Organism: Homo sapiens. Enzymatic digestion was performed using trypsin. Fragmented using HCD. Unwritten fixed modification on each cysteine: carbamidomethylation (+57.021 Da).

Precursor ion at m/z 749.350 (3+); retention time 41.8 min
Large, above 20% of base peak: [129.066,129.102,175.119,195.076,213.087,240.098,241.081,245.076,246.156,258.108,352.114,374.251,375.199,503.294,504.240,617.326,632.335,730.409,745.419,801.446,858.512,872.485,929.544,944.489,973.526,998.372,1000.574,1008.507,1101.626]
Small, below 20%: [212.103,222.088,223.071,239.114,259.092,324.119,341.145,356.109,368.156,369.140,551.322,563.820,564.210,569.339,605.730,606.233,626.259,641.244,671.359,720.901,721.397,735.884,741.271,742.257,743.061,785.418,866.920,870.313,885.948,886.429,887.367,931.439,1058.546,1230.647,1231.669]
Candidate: QQ(deam)QEEDEQETAALLEEARK - 75% / Q(deam)QQEEDEQETAALLEEARK - 10% / QQQEEDEQ(deam)ETAALLEEARK - 5% / QQQ(deam)EEDEQETAALLEEARK - 5%
These differ only in where the modification sits.
Observed mass: 2245.028 Da
Labelled peaks for the leading candidate: 129.102: y1-H2O, 240.098: b2-H2O, 241.081: b2-NH3, 258.108: b2, 368.156: b3-H2O, 369.140: b3-NH3, 374.251: y3, 503.294: y4, 551.322: y10²⁺, 632.335: y5, 671.359: y12-NH3²⁺, 735.884: y13-NH3²⁺, 741.271: b6-H2O, 742.257: b6-NH3, 745.419: y6, 858.512: y7, 870.313: b7-H2O, 929.544: y8, 998.372: b8-H2O, 1000.574: y9, 1101.626: y10